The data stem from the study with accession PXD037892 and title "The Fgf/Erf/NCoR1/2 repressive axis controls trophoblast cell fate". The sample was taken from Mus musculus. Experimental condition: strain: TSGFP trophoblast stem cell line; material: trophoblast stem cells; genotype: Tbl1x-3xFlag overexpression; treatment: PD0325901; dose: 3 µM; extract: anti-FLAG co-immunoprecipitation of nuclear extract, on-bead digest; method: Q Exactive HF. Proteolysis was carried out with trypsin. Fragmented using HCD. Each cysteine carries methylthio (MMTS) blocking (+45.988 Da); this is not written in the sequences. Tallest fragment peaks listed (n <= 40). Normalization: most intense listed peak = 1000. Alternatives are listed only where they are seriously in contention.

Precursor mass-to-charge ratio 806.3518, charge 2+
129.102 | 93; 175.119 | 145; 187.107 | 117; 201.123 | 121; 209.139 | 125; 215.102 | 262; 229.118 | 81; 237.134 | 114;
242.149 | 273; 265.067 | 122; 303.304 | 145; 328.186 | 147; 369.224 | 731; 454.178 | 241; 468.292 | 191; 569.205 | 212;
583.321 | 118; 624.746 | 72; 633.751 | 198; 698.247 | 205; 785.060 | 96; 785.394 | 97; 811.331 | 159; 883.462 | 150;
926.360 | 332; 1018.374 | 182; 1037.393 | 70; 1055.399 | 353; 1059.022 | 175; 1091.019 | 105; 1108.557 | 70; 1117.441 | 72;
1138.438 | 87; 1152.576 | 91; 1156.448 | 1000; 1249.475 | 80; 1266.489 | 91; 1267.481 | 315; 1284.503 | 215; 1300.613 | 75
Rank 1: VDIQTEDLEDGTCK (90%)
Elemental formula: C64H106N16O28S2; Monoisotopic mass: 1610.6804 Da; Intensity explained: 61%; Protein match: Filamin-B (Flnb, Q80X90); Residues: 2045-2058; Organism: Mus musculus; Order not shown by the fragments: V1-D2, G11-K14
Explained peaks:
129.102	y_1-H2O
187.107	a_2
201.123	internal DI-CO
215.102	b_2
229.118	internal DI
242.149	internal IQ
328.186	b_3
454.178	y_4
569.205	y_5
633.751	y_11-H2O^2
698.247	y_6
811.331	y_7
926.360	y_8
1037.393	y_9-H2O
1055.399	y_9
1138.438	y_10-H2O
1156.448	y_10
1266.489	y_11-H2O
1267.481	y_11-NH3
1284.503	y_11